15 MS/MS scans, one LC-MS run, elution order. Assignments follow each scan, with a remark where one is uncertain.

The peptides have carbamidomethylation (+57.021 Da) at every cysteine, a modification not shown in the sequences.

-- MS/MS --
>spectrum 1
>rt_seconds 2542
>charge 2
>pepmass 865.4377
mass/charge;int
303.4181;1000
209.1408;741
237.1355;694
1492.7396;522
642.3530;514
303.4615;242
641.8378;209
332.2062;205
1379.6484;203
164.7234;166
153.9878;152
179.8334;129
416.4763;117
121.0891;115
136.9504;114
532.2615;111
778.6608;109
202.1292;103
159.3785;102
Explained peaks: 1379.6484 is y13, 1492.7396 is y14, 237.1355 is b2, 332.2062 is b3-18, 209.1408 is a2
What it could be:
1) HVLSTTTSVNASNNQR selected as M+1	0.60

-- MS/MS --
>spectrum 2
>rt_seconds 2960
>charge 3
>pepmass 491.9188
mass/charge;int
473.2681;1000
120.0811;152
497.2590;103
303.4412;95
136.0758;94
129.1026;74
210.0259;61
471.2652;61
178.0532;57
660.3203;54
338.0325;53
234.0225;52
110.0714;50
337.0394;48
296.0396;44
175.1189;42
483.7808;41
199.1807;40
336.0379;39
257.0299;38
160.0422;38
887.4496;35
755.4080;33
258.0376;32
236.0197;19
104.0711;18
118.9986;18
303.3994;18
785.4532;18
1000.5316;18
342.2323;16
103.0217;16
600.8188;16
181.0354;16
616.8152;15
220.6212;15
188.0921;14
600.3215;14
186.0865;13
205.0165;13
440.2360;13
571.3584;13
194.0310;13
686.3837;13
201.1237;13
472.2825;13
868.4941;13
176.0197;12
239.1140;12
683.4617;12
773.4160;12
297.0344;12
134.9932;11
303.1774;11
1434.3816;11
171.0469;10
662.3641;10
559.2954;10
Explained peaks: 175.1189 is y1, 303.1774 is y2, 440.2360 is y3, 220.6212 is y3(2+), 497.2590 is y4, 660.3203 is y5, 887.4496 is y7, 1000.5316 is y8, 110.0714 is H immonium, 120.0811 is F immonium, 136.0758 is Y immonium
What it could be:
1) FSTHLNLYGHQR selected as M+1	0.98
Calculated mass: 1471.7320 Da

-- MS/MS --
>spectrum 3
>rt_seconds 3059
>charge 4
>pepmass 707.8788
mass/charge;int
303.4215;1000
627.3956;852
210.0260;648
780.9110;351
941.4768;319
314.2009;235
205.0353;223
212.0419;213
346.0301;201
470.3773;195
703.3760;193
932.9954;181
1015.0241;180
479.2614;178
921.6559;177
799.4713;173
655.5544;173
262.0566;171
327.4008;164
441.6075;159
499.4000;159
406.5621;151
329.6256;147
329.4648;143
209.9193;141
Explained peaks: 627.3956 is y5, 314.2009 is y5(2+), 799.4713 is y7, 479.2614 is b4, 941.4768 is b16(2+), 703.3760 is parent-17(4+)
What it could be:
1) IDHLLKYENNRPESTAFATPQKVR selected as M+1	0.60

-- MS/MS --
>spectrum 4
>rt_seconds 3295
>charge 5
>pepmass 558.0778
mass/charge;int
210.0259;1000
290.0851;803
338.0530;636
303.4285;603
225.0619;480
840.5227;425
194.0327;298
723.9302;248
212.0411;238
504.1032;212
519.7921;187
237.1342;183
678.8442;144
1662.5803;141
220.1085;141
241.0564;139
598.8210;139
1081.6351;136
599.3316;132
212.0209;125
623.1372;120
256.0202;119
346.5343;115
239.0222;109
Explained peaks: 519.7921 is y9(2+), 598.8210 is y11(2+), 678.8442 is y12(2+), 237.1342 is b2
What it could be:
1) VHSGEKPYKCEICSAAFADRFALK selected as M+2	0.60

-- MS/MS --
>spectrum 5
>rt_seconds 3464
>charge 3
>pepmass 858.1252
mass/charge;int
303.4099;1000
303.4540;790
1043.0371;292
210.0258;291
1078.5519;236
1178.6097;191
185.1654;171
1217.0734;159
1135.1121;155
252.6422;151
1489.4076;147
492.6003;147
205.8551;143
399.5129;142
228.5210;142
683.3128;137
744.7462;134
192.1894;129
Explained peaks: 1043.0371 is y19(2+), 1078.5519 is y20(2+), 1135.1121 is y21(2+), 1178.6097 is y22(2+)
What it could be:
1) SKSLAGNEENAAVILIQSNATERR selected as M+1	0.60

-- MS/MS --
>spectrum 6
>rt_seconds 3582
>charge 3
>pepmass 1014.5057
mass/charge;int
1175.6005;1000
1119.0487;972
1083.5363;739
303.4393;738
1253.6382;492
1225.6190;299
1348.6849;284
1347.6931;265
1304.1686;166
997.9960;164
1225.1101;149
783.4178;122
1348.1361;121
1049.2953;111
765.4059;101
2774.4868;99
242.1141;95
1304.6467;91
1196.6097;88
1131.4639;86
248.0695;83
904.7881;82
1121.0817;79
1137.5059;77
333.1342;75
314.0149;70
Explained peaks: 765.4059 is y6, 997.9960 is y19(2+), 1083.5363 is y21(2+), 1119.0487 is y22(2+), 1175.6005 is y23(2+), 1225.1101 is y24(2+), 1253.6382 is y25(2+), 1304.1686 is y26(2+), 1347.6931 is y27(2+), 242.1141 is b3-18, 1225.6190 is y24(2+) iso1
What it could be:
1) TSASSTGVIAGNASLSAQITSANADREAFSR selected as M+1	0.90
Calculated mass: 3039.4857 Da

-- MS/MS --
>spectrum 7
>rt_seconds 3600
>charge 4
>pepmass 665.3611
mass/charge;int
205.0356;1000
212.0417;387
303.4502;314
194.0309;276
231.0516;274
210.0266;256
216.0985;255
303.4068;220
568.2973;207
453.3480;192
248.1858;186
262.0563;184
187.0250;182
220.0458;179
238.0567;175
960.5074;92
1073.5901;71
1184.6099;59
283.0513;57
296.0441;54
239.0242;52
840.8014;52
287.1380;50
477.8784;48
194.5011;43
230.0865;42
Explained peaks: 960.5074 is y8, 1073.5901 is y9, 216.0985 is b2, 287.1380 is b3, 1184.6099 is y10-17
What it could be:
1) SQAVDSNKLEGLTLQLNQNLDTKK selected as M+1	0.60

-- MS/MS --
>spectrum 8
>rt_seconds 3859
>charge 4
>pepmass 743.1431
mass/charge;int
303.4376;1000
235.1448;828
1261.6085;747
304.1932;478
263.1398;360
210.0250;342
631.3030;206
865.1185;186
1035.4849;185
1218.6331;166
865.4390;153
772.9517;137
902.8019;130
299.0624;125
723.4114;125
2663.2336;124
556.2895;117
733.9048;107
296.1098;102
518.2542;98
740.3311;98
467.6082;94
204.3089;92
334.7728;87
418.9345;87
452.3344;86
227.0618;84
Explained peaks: 556.2895 is y4, 1035.4849 is y8, 518.2542 is y8(2+), 1261.6085 is y10, 631.3030 is y10(2+), 865.1185 is y23(3+), 902.8019 is y24(3+), 263.1398 is b2, 235.1448 is a2
What it could be:
1) YVIGTSTRVDLGAFKVPEHLNDAYFR selected as M+1	0.60

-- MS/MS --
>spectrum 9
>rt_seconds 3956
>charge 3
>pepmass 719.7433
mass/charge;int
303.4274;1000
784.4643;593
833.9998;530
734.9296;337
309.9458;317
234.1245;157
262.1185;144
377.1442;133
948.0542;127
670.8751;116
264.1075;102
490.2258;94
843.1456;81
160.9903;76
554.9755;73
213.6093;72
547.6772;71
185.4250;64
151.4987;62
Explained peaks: 670.8751 is y11(2+), 734.9296 is y12(2+), 784.4643 is y13(2+), 833.9998 is y14(2+), 948.0542 is y16(2+), 262.1185 is b2, 377.1442 is b3, 490.2258 is b4, 234.1245 is a2
What it could be:
1) NFDIVVKSPELLEIVRER selected as M+1	0.90
Calculated mass: 2155.2001 Da

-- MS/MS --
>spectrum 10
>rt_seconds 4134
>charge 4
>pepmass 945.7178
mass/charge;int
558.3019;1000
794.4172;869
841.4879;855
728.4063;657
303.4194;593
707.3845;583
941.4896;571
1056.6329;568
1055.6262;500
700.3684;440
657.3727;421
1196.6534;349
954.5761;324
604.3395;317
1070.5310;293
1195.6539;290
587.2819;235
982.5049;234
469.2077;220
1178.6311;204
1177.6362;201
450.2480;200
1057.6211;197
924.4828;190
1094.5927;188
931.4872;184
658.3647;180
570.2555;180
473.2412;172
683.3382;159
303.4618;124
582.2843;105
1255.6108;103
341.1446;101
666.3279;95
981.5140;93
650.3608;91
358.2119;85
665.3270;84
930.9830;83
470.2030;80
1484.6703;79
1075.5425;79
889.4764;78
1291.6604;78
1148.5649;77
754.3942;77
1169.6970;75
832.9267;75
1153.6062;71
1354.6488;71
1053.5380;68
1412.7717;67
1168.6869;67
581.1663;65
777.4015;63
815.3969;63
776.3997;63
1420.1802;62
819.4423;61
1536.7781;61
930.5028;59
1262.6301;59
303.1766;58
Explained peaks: 303.1766 is y2, 450.2480 is y3, 650.3608 is y5, 707.3845 is y6, 794.4172 is y7, 941.4896 is y8, 1070.5310 is y9, 1255.6108 is y11, 1484.6703 is y13, 1262.6301 is b23(2+), 776.3997 is y7-18, 777.4015 is y7-17
What it could be:
1) LTTNN[Deamidated]FALGYSTKDFVLHTAVNDGQEFSGSIFQR selected as M+1	0.35
2) LTTN[Deamidated]NFALGYSTKDFVLHTAVNDGQEFSGSIFQR selected as M+1	0.35
3) LTTNNFALGYSTKDFVLHTAVNDGQEFSGSIFQR selected as M+2	0.15
4) LTTNNFALGYSTKDFVLHTAVN[Deamidated]DGQEFSGSIFQR selected as M+1	0.05
The 1 Da shift has two readings: isotope or deamidation.

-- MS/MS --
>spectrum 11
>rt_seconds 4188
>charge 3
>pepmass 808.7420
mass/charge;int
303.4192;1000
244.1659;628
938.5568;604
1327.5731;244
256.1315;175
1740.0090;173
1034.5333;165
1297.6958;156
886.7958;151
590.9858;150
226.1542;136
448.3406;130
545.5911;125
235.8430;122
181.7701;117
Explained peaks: 244.1659 is y2, 938.5568 is y8, 256.1315 is b3, 226.1542 is y2-18
What it could be:
1) ASPTGMIMMDDVHVPEELLLPK selected as M+1	0.60

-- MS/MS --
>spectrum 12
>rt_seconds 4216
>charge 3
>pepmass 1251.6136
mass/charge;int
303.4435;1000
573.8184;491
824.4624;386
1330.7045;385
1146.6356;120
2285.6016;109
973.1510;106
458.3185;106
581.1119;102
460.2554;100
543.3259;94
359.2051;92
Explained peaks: 359.2051 is y3, 460.2554 is y4, 824.4624 is y8, 1146.6356 is y11, 573.8184 is y11(2+), 1330.7045 is y13
What it could be:
1) SVLEMEDEAIDRSLMEVDLDEPSPPQPPAVTPSR selected as M+3	0.60

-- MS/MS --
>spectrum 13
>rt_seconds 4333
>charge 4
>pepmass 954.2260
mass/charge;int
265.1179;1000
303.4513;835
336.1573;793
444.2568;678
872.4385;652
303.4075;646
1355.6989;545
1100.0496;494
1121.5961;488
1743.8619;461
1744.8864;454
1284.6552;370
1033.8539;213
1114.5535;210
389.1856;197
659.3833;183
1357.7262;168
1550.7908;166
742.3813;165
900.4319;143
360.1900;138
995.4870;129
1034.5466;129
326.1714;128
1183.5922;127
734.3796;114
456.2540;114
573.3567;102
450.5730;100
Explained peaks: 444.2568 is y4, 659.3833 is y6, 1121.5961 is y10, 1284.6552 is y11, 1355.6989 is y12, 742.3813 is y13(2+), 1743.8619 is y15, 872.4385 is y15(2+), 1100.0496 is y20(2+), 265.1179 is b2, 336.1573 is b3, 326.1714 is int(PDL), 389.1856 is int(KEM)
What it could be:
1) TYAYLTPDLWKEMPLGSTPYQAYSDFLSKPTAR selected as M+3	0.90
Calculated mass: 3809.8651 Da

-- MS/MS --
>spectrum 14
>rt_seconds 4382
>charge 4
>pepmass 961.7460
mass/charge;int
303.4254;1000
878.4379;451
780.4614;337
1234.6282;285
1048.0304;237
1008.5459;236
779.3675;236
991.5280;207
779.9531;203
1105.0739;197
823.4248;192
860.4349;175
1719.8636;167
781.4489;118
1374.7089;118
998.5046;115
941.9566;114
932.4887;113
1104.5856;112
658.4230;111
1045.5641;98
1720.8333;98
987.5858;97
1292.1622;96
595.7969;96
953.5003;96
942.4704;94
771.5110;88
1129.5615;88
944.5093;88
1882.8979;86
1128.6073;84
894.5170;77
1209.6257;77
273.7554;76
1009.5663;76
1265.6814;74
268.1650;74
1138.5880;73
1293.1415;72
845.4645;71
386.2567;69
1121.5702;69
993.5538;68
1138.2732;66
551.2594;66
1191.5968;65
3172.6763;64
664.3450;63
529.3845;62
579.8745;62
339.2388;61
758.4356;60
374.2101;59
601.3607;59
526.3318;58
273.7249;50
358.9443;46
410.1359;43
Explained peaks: 529.3845 is y4, 658.4230 is y5, 771.5110 is y6, 386.2567 is y6(2+), 987.5858 is y8, 1265.6814 is y10, 1719.8636 is y14, 860.4349 is y14(2+), 1882.8979 is y15, 941.9566 is y15(2+), 998.5046 is y16(2+), 1048.0304 is y17(2+), 1104.5856 is y18(2+), 1234.6282 is y20(2+), 823.4248 is y20(3+), 1292.1622 is y21(2+), 894.5170 is b8, 1374.7089 is b12, 1121.5702 is b19-18(2+), 339.2388 is int(PLK), 374.2101 is int(PYI), 410.1359 is int(YMD)
What it could be:
1) LAPLKLEEAYMDPYIVIYHDAMYDSEIEIIKR selected as M+2	0.90
Calculated mass: 3840.9358 Da

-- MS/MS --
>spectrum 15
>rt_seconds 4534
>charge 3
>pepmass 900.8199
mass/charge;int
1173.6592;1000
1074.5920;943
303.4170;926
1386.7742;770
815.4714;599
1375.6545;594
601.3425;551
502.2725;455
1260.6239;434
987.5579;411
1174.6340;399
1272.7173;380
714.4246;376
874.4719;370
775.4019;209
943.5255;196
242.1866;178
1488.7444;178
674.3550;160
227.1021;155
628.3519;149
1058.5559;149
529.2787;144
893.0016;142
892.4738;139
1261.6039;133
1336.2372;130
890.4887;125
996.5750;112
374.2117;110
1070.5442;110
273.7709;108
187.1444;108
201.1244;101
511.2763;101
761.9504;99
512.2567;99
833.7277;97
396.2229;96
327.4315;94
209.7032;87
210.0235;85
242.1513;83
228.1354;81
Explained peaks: 374.2117 is y3, 502.2725 is y4, 601.3425 is y5, 714.4246 is y6, 815.4714 is y7, 943.5255 is y8, 1058.5559 is y9, 1260.6239 is y11, 1375.6545 is y12, 1488.7444 is y13
What it could be:
1) QKLWSLLQTLLDSDDQTLVQQAR selected as M+1	0.90
Calculated mass: 2698.4290 Da

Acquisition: Origin (species): Drosophila virilis. The sample: treatment: FLAG pull-down of MSL2vir-FLAG; extract: anti-FLAG affinity purification, on-bead tryptic digest. Digested with trypsin. Fragmentation was carried out by HCD, with Q Exactive HF as the instrument.